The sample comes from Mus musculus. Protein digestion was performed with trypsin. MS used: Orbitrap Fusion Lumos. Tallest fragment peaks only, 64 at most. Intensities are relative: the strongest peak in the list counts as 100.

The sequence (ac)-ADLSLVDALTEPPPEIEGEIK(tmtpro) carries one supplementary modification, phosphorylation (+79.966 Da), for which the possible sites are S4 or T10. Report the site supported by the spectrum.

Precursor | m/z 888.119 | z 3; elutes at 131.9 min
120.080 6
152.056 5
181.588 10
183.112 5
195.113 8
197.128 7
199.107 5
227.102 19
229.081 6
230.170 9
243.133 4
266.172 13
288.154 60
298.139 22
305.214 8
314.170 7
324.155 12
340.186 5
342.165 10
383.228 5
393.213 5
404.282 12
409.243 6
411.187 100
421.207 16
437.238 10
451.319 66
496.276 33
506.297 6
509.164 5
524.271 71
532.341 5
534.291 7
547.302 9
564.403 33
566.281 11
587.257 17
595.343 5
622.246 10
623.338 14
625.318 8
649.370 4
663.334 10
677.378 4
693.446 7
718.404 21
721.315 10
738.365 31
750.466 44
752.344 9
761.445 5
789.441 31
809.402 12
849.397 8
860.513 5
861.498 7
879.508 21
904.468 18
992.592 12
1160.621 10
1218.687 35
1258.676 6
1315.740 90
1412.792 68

Compatible with b4 at 509.164, b5 at 622.246 and b6 at 721.315: S4. Not compatible: T10. (ac)-ADLS(ph)LVDALTEPPPEIEGEIK(tmtpro), with S4 as the site.

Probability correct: 0.99
Peak labels: 195.113 internal PP; 199.107 internal EP-CO; 227.102 internal EP; 229.081 b2; 243.133 internal EI; 305.214 tag ion; 314.170 a3; 324.155 b3-H2O; 340.186 internal PEI; 342.165 b3; 411.187 b4-H3PO4; 421.207 internal EPPP; 437.238 internal PPEI; 451.319 y1; 509.164 b4; 524.271 b5-H3PO4; 534.291 internal PPPEI; 564.403 y2; 566.281 internal PPEIE; 622.246 b5; 623.338 b6-H3PO4; 649.370 y9-H2O^2; 663.334 internal PPPEIE; 693.446 y3; 721.315 b6; 738.365 b7-H3PO4; 750.466 y4; 809.402 b8-H3PO4; 861.498 y5-H2O; 879.508 y5; 992.592 y6; 1218.687 y8; 1315.740 y9; 1412.792 y10